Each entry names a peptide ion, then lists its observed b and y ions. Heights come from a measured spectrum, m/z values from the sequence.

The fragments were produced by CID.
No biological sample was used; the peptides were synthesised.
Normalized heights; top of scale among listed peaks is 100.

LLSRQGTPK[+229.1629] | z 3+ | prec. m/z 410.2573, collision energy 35
227.18 : 23 [b2]
237.17 : 68 [y2++]
287.69 : 2 [y3++]
299.69 : 1 [b5++]
314.21 : 4 [b3]
328.20 : 1 [b6++]
376.28 : 18 [y1]
378.72 : 89 [b7++]
380.23 : 8 [y5++]
427.25 : 1 [b8++]
458.28 : 2 [y6++]
473.33 : 99 [y2]
501.80 : 100 [y7++]
558.34 : 11 [y8++]
655.39 : 2 [b6]
756.44 : 21 [b7]

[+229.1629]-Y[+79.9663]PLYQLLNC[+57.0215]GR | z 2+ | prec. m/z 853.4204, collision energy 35
392.17 : 5 [y3]
430.72 : 1 [y7++]
473.20 : 44 [b1]
506.21 : 13 [y4]
570.25 : 2 [b2]
617.32 : 3 [y10++]
619.30 : 16 [y5]
683.34 : 13 [b3]
732.38 : 16 [y6]
846.40 : 5 [b4]
860.44 : 8 [y7]
974.46 : 21 [b5]
1023.50 : 15 [y8]
1087.54 : 16 [b6]
1136.59 : 3 [y9]
1200.63 : 17 [b7]
1233.64 : 100 [y10]
1314.67 : 8 [b8]
1474.70 : 2 [b9]
1531.72 : 5 [b10]

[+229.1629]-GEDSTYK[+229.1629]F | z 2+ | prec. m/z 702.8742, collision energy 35
287.19 : 3 [b1]
416.23 : 10 [b2]
523.34 : 14 [y2]
531.26 : 100 [b3]
618.29 : 7 [b4]
620.33 : 40 [b7++]
686.41 : 21 [y3]
719.34 : 5 [b5]
787.46 : 6 [y4]
874.49 : 85 [y5]
882.40 : 7 [b6]
989.51 : 12 [y6]
1118.56 : 2 [y7]

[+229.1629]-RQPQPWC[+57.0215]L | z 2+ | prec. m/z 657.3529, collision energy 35
292.13 : 8 [y2]
370.22 : 10 [b4++]
386.27 : 8 [b1]
418.75 : 6 [b5++]
478.21 : 28 [y3]
511.79 : 19 [b6++]
514.33 : 16 [b2]
575.26 : 31 [y4]
591.81 : 100 [b7++]
739.44 : 35 [b4]
800.38 : 6 [y6]
836.49 : 2 [b5]
928.43 : 1 [y7]
1022.57 : 5 [b6]

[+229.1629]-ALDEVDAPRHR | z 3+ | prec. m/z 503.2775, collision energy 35
175.12 : 17 [y1]
234.64 : 2 [y3++]
283.17 : 3 [y4++]
301.21 : 3 [b1]
312.18 : 2 [y2]
318.69 : 100 [y5++]
376.20 : 20 [y6++]
414.29 : 5 [b2]
425.74 : 38 [y7++]
468.28 : 90 [y3]
490.26 : 93 [y8++]
529.32 : 28 [b3]
547.77 : 10 [y9++]
565.33 : 10 [y4]
598.83 : 13 [b9++]
604.31 : 17 [y10++]
636.37 : 12 [y5]
658.36 : 20 [b4]
667.36 : 43 [b10++]
757.43 : 3 [b5]
850.46 : 3 [y7]
872.46 : 33 [b6]

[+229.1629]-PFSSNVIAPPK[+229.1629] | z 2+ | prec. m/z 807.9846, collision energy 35
376.28 : 45 [y1]
473.33 : 19 [y2]
474.29 : 8 [b2]
561.32 : 7 [b3]
570.38 : 93 [y3]
641.42 : 35 [y4]
644.88 : 1 [y10++]
648.36 : 6 [b4]
754.50 : 17 [y5]
762.40 : 21 [b5]
853.57 : 5 [y6]
861.47 : 42 [b6]
967.61 : 5 [y7]
974.55 : 53 [b7]
1045.59 : 100 [b8]
1054.65 : 4 [y8]
1141.68 : 5 [y9]
1142.64 : 3 [b9]
1239.69 : 2 [b10]

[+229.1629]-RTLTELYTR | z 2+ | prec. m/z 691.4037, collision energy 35
552.31 : 100 [y4]
553.82 : 50 [b7++]
604.35 : 75 [b8++]
830.49 : 75 [b5]
996.54 : 50 [y8]
1207.69 : 25 [b8]

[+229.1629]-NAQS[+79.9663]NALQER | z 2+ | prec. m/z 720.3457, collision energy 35
304.16 : 19 [y2]
344.21 : 24 [b1]
365.70 : 1 [y6++]
415.25 : 37 [b2]
432.22 : 38 [y3]
449.19 : 4 [y7++]
513.22 : 2 [y8++]
543.31 : 30 [b3]
545.30 : 44 [y4]
548.74 : 14 [y9++]
616.34 : 29 [y5]
710.31 : 6 [b4]
730.38 : 100 [y6]
824.35 : 5 [b5]
895.39 : 30 [b6]
897.38 : 18 [y7]
1008.47 : 40 [b7]
1025.44 : 3 [y8]
1096.48 : 13 [y9]
1136.53 : 17 [b8]
1265.57 : 28 [b9]

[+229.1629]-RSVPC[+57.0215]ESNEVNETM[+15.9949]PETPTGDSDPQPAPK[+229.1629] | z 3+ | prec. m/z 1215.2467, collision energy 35
473.33 : 20 [y2]
544.37 : 2 [y3]
572.37 : 5 [b3]
641.42 : 21 [y4]
644.81 : 1 [b9++]
694.35 : 1 [b10++]
719.87 : 3 [y12++]
751.37 : 3 [b11++]
770.40 : 2 [y13++]
815.89 : 5 [b12++]
866.53 : 71 [y6]
883.44 : 12 [y15++]
939.93 : 10 [b14++]
958.50 : 4 [b6]
981.56 : 1 [y7]
1007.49 : 2 [y17++]
1052.98 : 9 [b16++]
1068.59 : 11 [y8]
1072.01 : 5 [y18++]
1103.50 : 9 [b17++]
1152.03 : 4 [b18++]
1159.57 : 3 [b8]
1178.56 : 1 [y20++]
1183.62 : 6 [y9]
1240.64 : 3 [y10]
1288.62 : 30 [b9]
1332.09 : 2 [b22++]
1341.68 : 2 [y11]
1387.68 : 4 [b10]
1389.61 : 100 [b23++]
1438.74 : 11 [y12]
1501.73 : 5 [b11]
1539.79 : 4 [y13]
1586.22 : 6 [y27++]
1630.77 : 3 [b12]
1731.82 : 3 [b13]
1765.88 : 8 [y15]
1878.85 : 8 [b14]

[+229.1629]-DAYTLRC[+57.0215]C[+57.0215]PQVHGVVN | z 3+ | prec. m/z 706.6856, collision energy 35
345.20 : 5 [b1]
388.22 : 1 [y4]
475.27 : 1 [b6++]
525.28 : 5 [y5]
555.28 : 1 [b7++]
579.30 : 2 [b3]
624.35 : 4 [y6]
635.30 : 9 [b8++]
663.31 : 100 [y11++]
680.35 : 3 [b4]
683.83 : 3 [b9++]
747.86 : 15 [b10++]
793.43 : 1 [b5]
797.39 : 52 [b11++]
849.46 : 2 [y8]
851.91 : 2 [y14++]
865.92 : 29 [b12++]
887.43 : 3 [y15++]
894.43 : 5 [b13++]
943.96 : 9 [b14++]
993.50 : 2 [b15++]

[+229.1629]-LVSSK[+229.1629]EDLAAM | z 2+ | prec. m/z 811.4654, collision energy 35
343.25 : 6 [b1]
442.32 : 4 [b2]
487.33 : 2 [b5++]
529.35 : 2 [b3]
551.85 : 7 [b6++]
609.36 : 100 [b7++]
665.90 : 32 [b8++]
701.42 : 62 [b9++]
736.94 : 48 [b10++]
1006.54 : 1 [y7]
1093.58 : 2 [y8]
1180.61 : 6 [y9]
1279.68 : 5 [y10]